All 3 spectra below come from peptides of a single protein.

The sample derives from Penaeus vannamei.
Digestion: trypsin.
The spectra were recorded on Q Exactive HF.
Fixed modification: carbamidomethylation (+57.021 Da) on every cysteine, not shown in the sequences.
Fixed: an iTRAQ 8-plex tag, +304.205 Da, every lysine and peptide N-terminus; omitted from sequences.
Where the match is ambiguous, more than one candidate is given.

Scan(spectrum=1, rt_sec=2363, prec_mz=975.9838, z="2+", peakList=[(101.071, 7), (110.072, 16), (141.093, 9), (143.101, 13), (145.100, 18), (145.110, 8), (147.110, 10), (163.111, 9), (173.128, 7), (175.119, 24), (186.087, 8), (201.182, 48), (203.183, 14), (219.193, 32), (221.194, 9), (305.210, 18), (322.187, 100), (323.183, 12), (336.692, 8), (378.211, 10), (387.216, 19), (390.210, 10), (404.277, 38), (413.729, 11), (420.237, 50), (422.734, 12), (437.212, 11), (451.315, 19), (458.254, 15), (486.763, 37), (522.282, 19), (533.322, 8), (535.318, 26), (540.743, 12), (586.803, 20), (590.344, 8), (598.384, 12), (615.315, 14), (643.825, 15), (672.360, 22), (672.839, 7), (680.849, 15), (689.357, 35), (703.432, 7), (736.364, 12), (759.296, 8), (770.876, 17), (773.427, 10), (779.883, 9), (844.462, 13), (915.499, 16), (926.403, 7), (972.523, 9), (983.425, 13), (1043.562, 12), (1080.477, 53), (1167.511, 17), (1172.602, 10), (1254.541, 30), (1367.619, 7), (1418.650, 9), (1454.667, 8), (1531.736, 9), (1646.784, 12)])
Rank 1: DIGLFCHDGIETGGR, 99%
Marked peaks:
imm(H): 110.072
y1: 175.119
y4: 390.210
b1: 420.237
b2: 533.322
b3: 590.344
y6-NH3: 615.315
y7: 689.357
b4: 703.432
y13: 1418.650
y14: 1531.736

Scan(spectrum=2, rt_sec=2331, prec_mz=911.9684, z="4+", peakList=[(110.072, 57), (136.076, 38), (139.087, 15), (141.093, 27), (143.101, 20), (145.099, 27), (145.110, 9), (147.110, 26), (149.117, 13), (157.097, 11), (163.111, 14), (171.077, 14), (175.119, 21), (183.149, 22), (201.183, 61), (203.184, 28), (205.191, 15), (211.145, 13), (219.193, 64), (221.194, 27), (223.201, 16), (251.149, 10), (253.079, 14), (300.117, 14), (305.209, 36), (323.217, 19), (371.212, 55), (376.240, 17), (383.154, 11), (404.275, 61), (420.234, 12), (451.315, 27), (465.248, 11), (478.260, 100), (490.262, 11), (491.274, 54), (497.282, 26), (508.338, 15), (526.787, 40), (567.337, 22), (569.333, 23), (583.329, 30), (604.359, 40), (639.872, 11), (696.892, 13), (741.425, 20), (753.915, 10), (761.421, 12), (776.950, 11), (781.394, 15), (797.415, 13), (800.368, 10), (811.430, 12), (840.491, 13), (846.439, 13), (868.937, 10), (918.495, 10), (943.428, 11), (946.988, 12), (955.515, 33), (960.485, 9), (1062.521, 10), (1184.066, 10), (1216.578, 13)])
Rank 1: ADIHVDPILNEACGVDDNKYCEGK, 99%
Marked peaks:
imm(H): 110.072
imm(Y): 136.076
int GV: 157.097
int PI-CO: 183.149
int PI: 211.145
int IH: 251.149
b4^2: 371.212
y1: 451.315
int DIHV: 465.248
b6^2: 478.260
b2: 491.274
y2: 508.338
b7^2: 526.787
b8^2: 583.329
b3: 604.359
b9^2: 639.872
b10^2: 696.892
b4: 741.425
y7^2: 753.915
b11^2: 761.421
y4: 797.415
y8^2: 811.430
b5: 840.491
y9^2: 868.937
y11^2: 946.988
b6: 955.515
y5: 960.485
y13^2: 1062.521
y15^2: 1184.066

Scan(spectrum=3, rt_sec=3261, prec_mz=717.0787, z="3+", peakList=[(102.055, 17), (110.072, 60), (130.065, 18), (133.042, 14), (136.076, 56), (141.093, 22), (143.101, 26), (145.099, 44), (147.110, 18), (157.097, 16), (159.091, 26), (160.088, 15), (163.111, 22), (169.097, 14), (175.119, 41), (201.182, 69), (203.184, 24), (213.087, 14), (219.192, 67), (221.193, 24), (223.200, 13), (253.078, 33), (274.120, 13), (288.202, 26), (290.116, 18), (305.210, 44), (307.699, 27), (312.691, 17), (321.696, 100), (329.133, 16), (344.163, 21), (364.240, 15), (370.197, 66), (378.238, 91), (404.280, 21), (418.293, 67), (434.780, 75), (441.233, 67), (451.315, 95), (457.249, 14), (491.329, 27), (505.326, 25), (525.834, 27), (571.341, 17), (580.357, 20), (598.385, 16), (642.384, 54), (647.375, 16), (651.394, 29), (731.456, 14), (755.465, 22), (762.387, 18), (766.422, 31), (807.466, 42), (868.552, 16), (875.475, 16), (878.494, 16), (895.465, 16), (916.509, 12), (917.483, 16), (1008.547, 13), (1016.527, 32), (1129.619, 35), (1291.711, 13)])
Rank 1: LSHILLCLEDAEK, 99%
Marked peaks:
imm(E): 102.055
imm(H): 110.072
imm(C(cam)): 133.042
whole tag: 305.210
b3-H2O^2: 312.691
b3^2: 321.696
b4^2: 378.238
b1: 418.293
b5^2: 434.780
y1: 451.315
b2: 505.326
b7^2: 571.341
y2: 580.357
b3: 642.384
y3: 651.394
b4: 755.465
y4: 766.422
b5: 868.552
y5: 895.465
y6: 1008.547

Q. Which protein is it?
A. Golgi apparatus protein 1 (C7M84_014284, A0A423STU4).

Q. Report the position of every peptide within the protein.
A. LSHILLCLEDAEK (188-200), DIGLFCHDGIETGGR (237-251), ADIHVDPILNEACGVDDNKYCEGK (873-896).

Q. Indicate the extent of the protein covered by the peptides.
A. Residue count: 52 covered of 988 total (5%).